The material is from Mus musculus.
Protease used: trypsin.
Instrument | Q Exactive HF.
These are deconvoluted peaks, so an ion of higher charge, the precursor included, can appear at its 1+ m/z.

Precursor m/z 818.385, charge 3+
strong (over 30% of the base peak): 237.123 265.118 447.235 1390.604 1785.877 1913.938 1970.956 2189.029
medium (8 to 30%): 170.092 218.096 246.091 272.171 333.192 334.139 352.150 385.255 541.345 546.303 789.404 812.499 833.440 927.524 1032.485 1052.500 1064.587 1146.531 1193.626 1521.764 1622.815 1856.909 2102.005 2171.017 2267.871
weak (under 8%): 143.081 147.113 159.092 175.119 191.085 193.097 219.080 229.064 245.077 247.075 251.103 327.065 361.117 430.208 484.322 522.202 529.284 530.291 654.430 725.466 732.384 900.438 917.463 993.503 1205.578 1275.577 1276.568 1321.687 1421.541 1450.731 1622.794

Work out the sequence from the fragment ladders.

Precursor m/z = 818.385, charge = 3+, neutral mass = 2452.133 Da.

Stepping through the y ions from the C-terminus, beginning from water plus a proton (19.018):
y1 175.119: +156.101 = R
y2 272.171: +97.052 = P
y3 385.255: +113.084 = L/I
y4 484.322: +99.067 = V
y5 541.345: +57.023 = G
y6 654.430: +113.085 = L/I
y7 725.466: +71.036 = A
y8 812.499: +87.033 = S
y9 927.524: +115.025 = D
y10 1064.587: +137.063 = H
y11 1193.626: +129.039 = E
y12 1321.687: +128.061 = Q
y13 1450.731: +129.044 = E
y14 1521.764: +71.033 = A
y15 1622.815: +101.051 = T
y16 1785.877: +163.062 = Y
y17 1856.909: +71.032 = A
y18 1913.938: +57.029 = G
y19 1970.956: +57.018 = G
y20 2102.005: +131.049 = M
y21 2189.029: +87.024 = S
The gap from the last y ion to the whole peptide (MH+) is 264.11, which corresponds to maybe T + Y; order not shown

Reading from the N-terminal end, the b series starts at a proton (1.007):
b2 265.118: +264.111 = maybe T + Y; order not shown
b3 352.150: +87.032 = S

Combined: {264.111}SMGGAYTAEQEHDSALGVLPR. These steps give only the mass of each gap. Mass does not tell L from I, so L stands for either.

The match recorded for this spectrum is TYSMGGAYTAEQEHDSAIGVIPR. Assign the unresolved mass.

264.111 Da is TY, whose residues add up to 264.111.
Calculated mass 2452.133 Da; observed 2452.133 Da.

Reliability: high, 99%
Assigned peaks: 175.12 [y1]; 191.09 [SM-CO internal]; 219.08 [SM internal]; 237.12 [a2]; 246.09 [MGG internal]; 251.10 [YS internal]; 265.12 [b2]; 272.17 [y2]; 334.14 [b3-H2O]; 352.15 [b3]; 385.26 [y3]; 484.32 [y4]; 522.20 [b5-H2O]; 541.35 [y5]; 654.43 [y6]; 725.47 [y7]; 812.50 [y8]; 927.52 [y9]; 1064.59 [y10]; 1193.63 [y11]; 1321.69 [y12]; 1450.73 [y13]; 1521.76 [y14]; 1622.82 [y15]; 1785.88 [y16]; 1856.91 [y17]; 1913.94 [y18]; 1970.96 [y19]; 2102.01 [y20]; 2171.02 [y21-H2O]; 2189.03 [y21]